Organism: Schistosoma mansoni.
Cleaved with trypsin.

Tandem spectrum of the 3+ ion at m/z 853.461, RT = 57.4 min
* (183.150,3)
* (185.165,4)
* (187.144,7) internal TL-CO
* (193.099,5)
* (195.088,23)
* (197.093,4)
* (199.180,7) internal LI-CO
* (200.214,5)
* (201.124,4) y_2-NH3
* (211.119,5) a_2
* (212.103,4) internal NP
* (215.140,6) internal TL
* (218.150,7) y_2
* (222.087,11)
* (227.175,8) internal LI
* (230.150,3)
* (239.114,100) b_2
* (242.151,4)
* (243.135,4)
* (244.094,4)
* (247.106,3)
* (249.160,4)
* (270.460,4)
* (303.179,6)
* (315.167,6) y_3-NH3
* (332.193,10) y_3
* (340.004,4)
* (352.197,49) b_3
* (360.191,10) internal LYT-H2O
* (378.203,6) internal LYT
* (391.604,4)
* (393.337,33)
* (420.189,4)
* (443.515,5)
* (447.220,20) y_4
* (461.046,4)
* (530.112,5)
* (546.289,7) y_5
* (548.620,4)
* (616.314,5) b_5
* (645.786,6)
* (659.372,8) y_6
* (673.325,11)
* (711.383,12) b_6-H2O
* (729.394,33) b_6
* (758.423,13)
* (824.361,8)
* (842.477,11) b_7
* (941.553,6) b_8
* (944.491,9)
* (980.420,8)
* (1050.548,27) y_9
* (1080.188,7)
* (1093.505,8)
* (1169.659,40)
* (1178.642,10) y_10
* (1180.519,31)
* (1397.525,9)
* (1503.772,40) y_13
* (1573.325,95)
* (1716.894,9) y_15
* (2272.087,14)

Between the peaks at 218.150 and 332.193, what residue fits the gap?
The gap comes to 114.043. The residue that fits is asparagine (N), residue mass 114.043.

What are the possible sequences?
THLYTLIVNPNNKYEVLVDNAK (very strong)

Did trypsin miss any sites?
1, after K13.

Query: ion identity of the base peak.
The peak at m/z 239.114 comes from b_2, that is, the first 2 residues (TH), charge 1+.